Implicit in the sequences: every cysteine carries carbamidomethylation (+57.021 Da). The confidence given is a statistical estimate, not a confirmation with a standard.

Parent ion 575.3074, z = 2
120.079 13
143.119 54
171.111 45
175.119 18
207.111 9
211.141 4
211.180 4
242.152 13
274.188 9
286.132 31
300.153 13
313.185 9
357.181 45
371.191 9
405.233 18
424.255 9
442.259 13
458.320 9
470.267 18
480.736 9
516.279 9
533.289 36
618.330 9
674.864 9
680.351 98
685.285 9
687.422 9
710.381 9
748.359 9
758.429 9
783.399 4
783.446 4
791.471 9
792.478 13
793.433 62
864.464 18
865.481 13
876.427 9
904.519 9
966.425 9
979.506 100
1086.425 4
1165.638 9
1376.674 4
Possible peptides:
1. AVDAIFQMVR 99%
Modifications: none; Molecular formula: C51H84N14O14S; Mass error: -0.8 ppm; Share of listed intensity explained: 65%; Measured neutral mass: 1148.600 Da; Order not fixed by the main ion series: A1-V2
Matched peaks: 175.119 y1; 274.188 y2; 405.233 y3; 533.289 y4; 680.351 y5; 793.433 y6; 864.464 y7; 979.506 y8; 171.111 b2; 357.181 b4; 470.267 b5; 876.427 b8; 143.119 a2; 120.079 immonium F

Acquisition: The sample: organism: Schwanniomyces etchellsii; strain: CECT 11406; material: yeast cells. The enzyme used for digestion was trypsin. Source instrument: TripleTOF 6600+.